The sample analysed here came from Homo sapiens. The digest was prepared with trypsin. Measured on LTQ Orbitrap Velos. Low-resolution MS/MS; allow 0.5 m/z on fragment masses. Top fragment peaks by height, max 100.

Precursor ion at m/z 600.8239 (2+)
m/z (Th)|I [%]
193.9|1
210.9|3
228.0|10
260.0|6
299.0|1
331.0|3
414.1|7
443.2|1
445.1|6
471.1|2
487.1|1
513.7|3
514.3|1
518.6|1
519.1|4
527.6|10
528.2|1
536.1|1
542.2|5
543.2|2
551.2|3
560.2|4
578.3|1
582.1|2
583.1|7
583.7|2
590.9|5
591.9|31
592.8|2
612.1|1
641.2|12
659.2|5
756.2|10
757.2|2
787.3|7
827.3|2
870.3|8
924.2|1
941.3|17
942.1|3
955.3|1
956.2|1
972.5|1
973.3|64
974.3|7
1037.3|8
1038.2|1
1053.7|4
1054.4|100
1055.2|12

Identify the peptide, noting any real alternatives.
#1 VQWKVDNALQ (firm, 99%)

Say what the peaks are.
210.9 is b2-NH3; 228.0 is b2; 260.0 is y2; 331.0 is y3; 414.1 is b3; 445.1 is y4; 527.6 is b9^2; 551.2 is y9^2; 560.2 is y5; 591.9 is precursor-H2O^2; 641.2 is b5; 659.2 is y6; 756.2 is b6; 757.2 is b6 M+1; 787.3 is y7; 870.3 is b7; 941.3 is b8; 942.1 is b8 M+1; 973.3 is y8; 974.3 is y8 M+1; 1037.3 is b9-NH3; 1038.2 is b9-NH3 M+1; 1054.4 is b9; 1055.2 is b9 M+1

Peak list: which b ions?
b2, b3, b5, b6, b7, b8 and b9.